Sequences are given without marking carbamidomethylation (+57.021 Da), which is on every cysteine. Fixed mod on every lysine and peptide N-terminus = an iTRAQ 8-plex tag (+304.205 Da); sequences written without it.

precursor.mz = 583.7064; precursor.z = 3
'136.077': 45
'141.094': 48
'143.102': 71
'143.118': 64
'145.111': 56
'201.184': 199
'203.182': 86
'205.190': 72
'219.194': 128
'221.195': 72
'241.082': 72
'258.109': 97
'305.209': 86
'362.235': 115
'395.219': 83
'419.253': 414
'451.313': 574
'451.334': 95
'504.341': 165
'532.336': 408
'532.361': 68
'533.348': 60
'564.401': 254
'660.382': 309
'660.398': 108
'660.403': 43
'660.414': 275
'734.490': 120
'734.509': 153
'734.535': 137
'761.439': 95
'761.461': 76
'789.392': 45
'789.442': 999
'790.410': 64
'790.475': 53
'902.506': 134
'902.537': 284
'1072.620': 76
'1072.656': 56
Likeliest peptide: GGIQELIGLIK
Confidence: 99%
PTMs: only the fixed ones | Calculated monoisotopic mass: 1748.1021 Da | Precursor error: -2.7 ppm | Intensity explained: 57% | Bond coverage: 10 of 10 | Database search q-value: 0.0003 | Organism: Felis catus | Precursor neutral mass: 1748.097 Da
Ions assigned:
int. QE 258.109
b1 362.235
b2 419.253
y1 451.313
a3 504.341
b3 532.336
y2 564.401
b4 660.398
y4 734.509
b5 789.442
b6 902.537
b8 1072.620

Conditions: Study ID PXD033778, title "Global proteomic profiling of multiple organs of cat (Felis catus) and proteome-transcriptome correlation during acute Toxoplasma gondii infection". Material from Felis catus was analysed. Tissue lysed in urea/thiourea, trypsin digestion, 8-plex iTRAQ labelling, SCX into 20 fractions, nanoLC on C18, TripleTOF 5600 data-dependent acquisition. Experimental condition: time: 7 days post-infection. The peptides come from proteins digested with trypsin. These spectra were measured on TripleTOF 5600.